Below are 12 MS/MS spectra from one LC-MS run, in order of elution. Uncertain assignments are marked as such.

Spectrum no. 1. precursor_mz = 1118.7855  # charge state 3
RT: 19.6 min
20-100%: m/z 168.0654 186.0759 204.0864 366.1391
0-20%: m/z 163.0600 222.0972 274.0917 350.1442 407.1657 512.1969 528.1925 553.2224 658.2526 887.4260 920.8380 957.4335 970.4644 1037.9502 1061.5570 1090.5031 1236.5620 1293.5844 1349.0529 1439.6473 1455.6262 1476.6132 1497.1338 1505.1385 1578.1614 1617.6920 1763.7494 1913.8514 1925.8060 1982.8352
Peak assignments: nothing assigned
Putative peptide: no confident match

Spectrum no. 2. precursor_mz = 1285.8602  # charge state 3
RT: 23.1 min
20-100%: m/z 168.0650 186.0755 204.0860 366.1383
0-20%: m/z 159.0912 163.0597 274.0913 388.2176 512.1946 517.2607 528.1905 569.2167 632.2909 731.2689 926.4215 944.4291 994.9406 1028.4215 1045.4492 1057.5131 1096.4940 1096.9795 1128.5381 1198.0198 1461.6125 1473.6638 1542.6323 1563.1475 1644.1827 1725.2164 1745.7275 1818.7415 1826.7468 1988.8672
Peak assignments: 204.0860 HexNAc, 366.1383 HexHexNAc, 168.0650 HexNAc-2H2O, 186.0755 HexNAc-H2O, 944.4291 y9, 1057.5131 y10, 388.2176 y4, 1028.4215 b9-NH3, 528.1905 Hex2HexNAc, 1198.0198 Y2(2+), 1988.8672 Y0, 517.2607 y5, 159.0912 W immonium, 632.2909 y6, 926.4215 y9-H2O, 1473.6638 y14, 1045.4492 b9, 994.9406 Y0(2+)
Putative peptide: WNNTGC(cam)QALPSQDEGPSK carrying about 1867 Da of N-glycan of unsettled composition - 90%

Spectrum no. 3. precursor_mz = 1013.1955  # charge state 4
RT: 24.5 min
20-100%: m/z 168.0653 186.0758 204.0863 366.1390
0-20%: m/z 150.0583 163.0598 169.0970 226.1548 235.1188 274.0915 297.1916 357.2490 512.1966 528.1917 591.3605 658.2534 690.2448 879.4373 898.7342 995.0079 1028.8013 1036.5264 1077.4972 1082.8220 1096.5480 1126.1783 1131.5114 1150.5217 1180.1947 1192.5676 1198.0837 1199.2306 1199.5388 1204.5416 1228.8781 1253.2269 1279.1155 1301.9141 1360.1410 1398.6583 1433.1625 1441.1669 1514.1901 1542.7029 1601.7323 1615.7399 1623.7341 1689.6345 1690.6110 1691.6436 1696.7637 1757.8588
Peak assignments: 204.0863 HexNAc, 366.1390 HexHexNAc, 168.0653 HexNAc-2H2O, 186.0758 HexNAc-H2O, 591.3605 y5, 512.1966 HexHexNAcFuc, 1096.5480 Y1(2+), 1360.1410 Y4(2+), 1441.1669 Y5(2+), 357.2490 y3, 528.1917 Hex2HexNAc, 1279.1155 Y3(2+), 226.1548 int(PK), 1198.0837 Y2(2+), 995.0079 Y0(2+), 1615.7399 b15-NH3, 235.1188 int(PH), 1398.6583 b13, 297.1916 b3, 169.0970 b2
Putative peptide: APKPVEMVENSTDPHPIK with an N-glycan of about 2061 Da, composition not settled - 90%

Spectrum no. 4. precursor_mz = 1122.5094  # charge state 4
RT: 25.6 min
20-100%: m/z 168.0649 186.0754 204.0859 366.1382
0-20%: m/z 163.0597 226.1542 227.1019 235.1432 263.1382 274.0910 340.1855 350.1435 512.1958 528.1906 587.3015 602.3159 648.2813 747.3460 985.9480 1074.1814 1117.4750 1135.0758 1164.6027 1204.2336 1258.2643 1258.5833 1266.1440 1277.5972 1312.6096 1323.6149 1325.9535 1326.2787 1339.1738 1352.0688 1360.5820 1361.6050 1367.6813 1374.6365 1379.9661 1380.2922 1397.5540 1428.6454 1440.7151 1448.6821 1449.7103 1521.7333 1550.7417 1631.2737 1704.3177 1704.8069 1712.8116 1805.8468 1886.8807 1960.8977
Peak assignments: nothing assigned
Putative peptide: unknown

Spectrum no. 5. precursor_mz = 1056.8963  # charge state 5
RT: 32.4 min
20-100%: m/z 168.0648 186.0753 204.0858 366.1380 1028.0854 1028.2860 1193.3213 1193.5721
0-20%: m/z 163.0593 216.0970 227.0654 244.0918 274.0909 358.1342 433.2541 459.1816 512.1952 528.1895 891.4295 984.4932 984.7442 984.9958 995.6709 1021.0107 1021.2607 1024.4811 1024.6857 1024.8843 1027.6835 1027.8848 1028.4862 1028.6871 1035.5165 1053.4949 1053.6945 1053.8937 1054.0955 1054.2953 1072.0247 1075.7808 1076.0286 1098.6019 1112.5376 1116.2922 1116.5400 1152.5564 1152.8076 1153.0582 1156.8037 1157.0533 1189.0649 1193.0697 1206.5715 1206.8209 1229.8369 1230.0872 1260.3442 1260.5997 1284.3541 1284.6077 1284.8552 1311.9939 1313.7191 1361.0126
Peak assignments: nothing assigned
Putative peptide: no reliable match

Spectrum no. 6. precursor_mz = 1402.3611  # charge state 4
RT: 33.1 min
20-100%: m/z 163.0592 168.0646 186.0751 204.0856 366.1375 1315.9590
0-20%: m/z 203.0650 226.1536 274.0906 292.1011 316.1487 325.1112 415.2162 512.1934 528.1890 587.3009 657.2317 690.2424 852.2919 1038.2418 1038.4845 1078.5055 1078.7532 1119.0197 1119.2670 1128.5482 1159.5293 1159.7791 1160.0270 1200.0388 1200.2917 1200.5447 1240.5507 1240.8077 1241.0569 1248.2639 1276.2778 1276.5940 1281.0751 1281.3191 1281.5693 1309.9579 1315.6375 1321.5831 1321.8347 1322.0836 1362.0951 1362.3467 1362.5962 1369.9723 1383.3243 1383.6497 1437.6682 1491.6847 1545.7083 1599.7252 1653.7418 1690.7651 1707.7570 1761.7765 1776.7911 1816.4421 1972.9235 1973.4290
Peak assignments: nothing assigned
Putative peptide: no peptide assigned

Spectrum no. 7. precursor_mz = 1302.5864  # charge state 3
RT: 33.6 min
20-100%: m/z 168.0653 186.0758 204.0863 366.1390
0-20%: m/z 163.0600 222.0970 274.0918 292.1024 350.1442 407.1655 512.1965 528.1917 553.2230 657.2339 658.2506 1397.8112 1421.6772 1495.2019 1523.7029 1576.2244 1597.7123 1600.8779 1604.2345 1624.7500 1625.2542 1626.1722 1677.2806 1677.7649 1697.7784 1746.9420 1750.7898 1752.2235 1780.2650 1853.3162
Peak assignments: nothing assigned
Putative peptide: not identified

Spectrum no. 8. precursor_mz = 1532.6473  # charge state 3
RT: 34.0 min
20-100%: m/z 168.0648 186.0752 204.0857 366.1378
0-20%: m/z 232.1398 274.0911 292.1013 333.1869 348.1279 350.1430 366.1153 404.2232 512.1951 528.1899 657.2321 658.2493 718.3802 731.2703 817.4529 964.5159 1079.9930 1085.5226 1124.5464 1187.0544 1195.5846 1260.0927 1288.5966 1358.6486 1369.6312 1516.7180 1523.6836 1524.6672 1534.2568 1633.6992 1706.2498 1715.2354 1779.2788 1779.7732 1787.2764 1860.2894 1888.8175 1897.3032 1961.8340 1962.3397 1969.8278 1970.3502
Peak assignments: 204.0857 HexNAc, 366.1378 HexHexNAc, 168.0648 HexNAc-2H2O, 186.0752 HexNAc-H2O, 512.1951 HexHexNAcFuc, 528.1899 Hex2HexNAc, 1187.0544 Y1(2+), 274.0911 NeuAc-H2O, 718.3802 y7, 657.2321 HexHexNAcNeuAc, 1260.0927 Y1+Fuc(2+), 404.2232 y4, 1195.5846 y11, 232.1398 y2, 1516.7180 y14, 1369.6312 Y3(2+), 1124.5464 y10, 333.1869 y3, 964.5159 y9, 817.4529 y8, 1358.6486 y12, 292.1013 NeuAc, 1288.5966 Y2(2+), 1085.5226 Y0(2+)
Putative peptide: ITPNNN(HexNAc5Hex6Fuc1NeuAc1)GTYAC(cam)FVSNLATGR isolated at M+1 - 90%

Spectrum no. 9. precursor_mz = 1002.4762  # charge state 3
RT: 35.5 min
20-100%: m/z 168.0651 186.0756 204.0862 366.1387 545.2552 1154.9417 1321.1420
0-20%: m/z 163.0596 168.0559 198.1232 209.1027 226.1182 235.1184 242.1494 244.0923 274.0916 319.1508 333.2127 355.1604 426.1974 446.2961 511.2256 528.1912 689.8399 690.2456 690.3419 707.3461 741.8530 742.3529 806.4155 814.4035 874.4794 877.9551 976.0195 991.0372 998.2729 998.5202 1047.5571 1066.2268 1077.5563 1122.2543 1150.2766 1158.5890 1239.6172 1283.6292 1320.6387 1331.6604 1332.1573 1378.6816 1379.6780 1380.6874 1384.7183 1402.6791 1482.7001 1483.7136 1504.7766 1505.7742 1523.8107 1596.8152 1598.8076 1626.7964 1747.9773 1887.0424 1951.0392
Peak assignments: 204.0862 HexNAc, 366.1387 HexHexNAc, 168.0651 HexNAc-2H2O, 1321.1420 Y5(2+) iso1, 186.0756 HexNAc-H2O, 1951.0392 Y1, 1239.6172 Y4(2+), 976.0195 Y1(2+), 1320.6387 Y5(2+), 528.1912 Hex2HexNAc, 242.1494 b2, 1158.5890 Y3(2+), 333.2127 y3, 1747.9773 Y0, 1077.5563 Y2(2+), 874.4794 Y0(2+), 446.2961 y4
Putative peptide: LQLSNGNM(ox)TLTLLSVK plus an N-glycan near 1257 Da; its composition is open - 90%

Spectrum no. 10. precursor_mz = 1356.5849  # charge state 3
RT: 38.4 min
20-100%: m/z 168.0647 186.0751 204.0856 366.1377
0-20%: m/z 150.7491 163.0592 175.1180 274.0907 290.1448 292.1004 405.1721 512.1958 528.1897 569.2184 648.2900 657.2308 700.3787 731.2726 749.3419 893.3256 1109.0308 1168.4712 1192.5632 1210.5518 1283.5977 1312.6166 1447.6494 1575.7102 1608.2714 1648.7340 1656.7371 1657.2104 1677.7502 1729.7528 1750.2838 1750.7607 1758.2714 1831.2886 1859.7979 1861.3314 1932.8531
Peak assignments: 204.0856 HexNAc, 168.0647 HexNAc-2H2O, 186.0751 HexNAc-H2O, 366.1377 HexHexNAc, 528.1897 Hex2HexNAc, 1210.5518 Y1(2+), 175.1180 y1, 290.1448 y2, 648.2900 y6, 512.1958 HexHexNAcFuc, 749.3419 y7, 405.1721 y3, 1283.5977 Y1+Fuc(2+), 1109.0308 Y0(2+)
Putative peptide: SLGSGGSVSQLFSNFTGSVDDR, glycosylated (about 1851 Da of glycan, composition uncertain) - 90%

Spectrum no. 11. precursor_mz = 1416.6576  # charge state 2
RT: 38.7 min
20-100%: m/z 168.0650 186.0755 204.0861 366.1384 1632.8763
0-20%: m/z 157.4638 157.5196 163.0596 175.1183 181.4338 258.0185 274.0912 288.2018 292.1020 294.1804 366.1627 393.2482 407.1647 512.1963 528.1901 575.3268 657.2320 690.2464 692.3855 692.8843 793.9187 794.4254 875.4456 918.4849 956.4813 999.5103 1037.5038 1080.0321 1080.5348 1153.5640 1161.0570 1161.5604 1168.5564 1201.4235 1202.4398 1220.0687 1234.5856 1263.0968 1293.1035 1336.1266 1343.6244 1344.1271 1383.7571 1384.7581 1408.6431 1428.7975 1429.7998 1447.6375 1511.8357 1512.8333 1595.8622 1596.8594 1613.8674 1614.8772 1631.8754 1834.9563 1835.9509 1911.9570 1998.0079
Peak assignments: 204.0861 HexNAc, 366.1384 HexHexNAc, 168.0650 HexNAc-2H2O, 1632.8763 Y1 iso1, 186.0755 HexNAc-H2O, 1631.8754 Y1, 512.1963 HexHexNAcFuc, 1835.9509 Y2 iso1, 175.1183 y1, 528.1901 Hex2HexNAc, 1834.9563 Y2, 294.1804 int(PPV), 1080.0321 Y4(2+), 393.2482 int(PPVV), 1161.0570 Y5(2+), 575.3268 y4, 288.2018 y2, 1428.7975 Y0
Putative peptide: FTPPVVNVTWLR plus an N-glycan near 1404 Da; its composition is open - 90%

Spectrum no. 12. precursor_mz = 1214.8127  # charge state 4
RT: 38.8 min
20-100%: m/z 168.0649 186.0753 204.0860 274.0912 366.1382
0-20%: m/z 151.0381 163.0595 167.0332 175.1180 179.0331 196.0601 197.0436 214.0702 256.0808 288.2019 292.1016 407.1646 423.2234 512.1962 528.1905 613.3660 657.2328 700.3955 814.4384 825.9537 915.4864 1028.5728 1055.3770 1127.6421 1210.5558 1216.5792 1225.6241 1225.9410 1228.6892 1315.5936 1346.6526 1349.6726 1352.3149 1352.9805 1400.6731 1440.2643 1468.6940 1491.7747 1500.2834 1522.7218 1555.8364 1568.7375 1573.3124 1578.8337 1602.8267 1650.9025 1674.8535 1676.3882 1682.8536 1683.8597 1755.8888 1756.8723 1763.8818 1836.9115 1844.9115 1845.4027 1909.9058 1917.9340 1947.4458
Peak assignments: 204.0860 HexNAc, 366.1382 HexHexNAc, 168.0649 HexNAc-2H2O, 274.0912 NeuAc-H2O, 186.0753 HexNAc-H2O, 657.2328 HexHexNAcNeuAc, 292.1016 NeuAc, 825.9537 y15(2+), 1650.9025 y15, 1573.3124 Y1+Fuc(2+), 528.1905 Hex2HexNAc, 1028.5728 y9, 1845.4027 Y5(2+) iso1, 814.4384 y7, 915.4864 y8, 1500.2834 Y1(2+), 288.2019 y2, 512.1962 HexHexNAcFuc, 175.1180 y1, 1763.8818 Y4(2+), 700.3955 y6, 1225.6241 b11-H2O, 1844.9115 Y5(2+), 1228.6892 y11, 1674.8535 Y2+Fuc(2+), 613.3660 y5, 423.2234 int(VPPE), 1127.6421 y10, 1682.8536 Y3(2+)
Putative peptide: RSN(HexNAc4Hex5Fuc1NeuAc1)YTPITNVPPEVTVLTNSPVELR - 90%

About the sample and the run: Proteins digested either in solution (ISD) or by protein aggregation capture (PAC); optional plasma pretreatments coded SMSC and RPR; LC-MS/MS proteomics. Protease used: trypsin. Fragmented by HCD.